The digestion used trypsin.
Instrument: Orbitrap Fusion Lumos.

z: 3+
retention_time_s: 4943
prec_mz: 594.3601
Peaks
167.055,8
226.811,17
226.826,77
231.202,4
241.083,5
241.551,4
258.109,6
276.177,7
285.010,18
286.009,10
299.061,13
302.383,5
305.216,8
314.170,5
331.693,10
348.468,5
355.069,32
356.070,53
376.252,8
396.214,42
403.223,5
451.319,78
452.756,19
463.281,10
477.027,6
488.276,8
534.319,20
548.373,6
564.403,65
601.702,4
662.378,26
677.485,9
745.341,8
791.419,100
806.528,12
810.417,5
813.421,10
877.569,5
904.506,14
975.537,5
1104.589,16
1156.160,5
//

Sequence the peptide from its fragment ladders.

The precursor has m/z 594.3601 and charge 3+, which gives a neutral mass of 1780.058 Da.

Beginning at water plus a proton (19.018), read the y ions from the C-terminus:
y1 451.319: +432.301 = K(+304.21)
y2 564.403: +113.084 = L/I
y3 677.485: +113.082 = L/I
y4 806.528: +129.043 = E
y5 877.569: +71.041 = A
Last y -> MH+ (whole peptide): 903.50 = residues not identified by this step

b series from the N-terminal end, starting value H+ (1.007):
b1 376.252: +375.245 = A with the terminal +304.21
b2 463.281: +87.029 = S
b3 534.319: +71.038 = A
b4 662.378: +128.059 = Q
b5 791.419: +129.041 = E
b6 904.506: +113.087 = L/I
b7 975.537: +71.031 = A
b8 1104.589: +129.052 = E
Interval from the last b ion to the full peptide (MH+ less H2O): 658.47 = residues not identified by this step

The match is the peptide [TMTpro]-ASAQELAEILK[TMTpro]. Its calculated mass is 1780.059 Da. Caveat: nothing in these steps tells L from I.

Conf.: 99%
Fragment annotation:
451.319,y1+
564.403,y2+
677.485,y3+
806.528,y4+
877.569,y5+
376.252,b1+
463.281,b2+
534.319,b3+
662.378,b4+
791.419,b5+
904.506,b6+
975.537,b7+
1104.589,b8+
258.109,int(QE)
314.170,int(ELA)
305.216,cleaved tag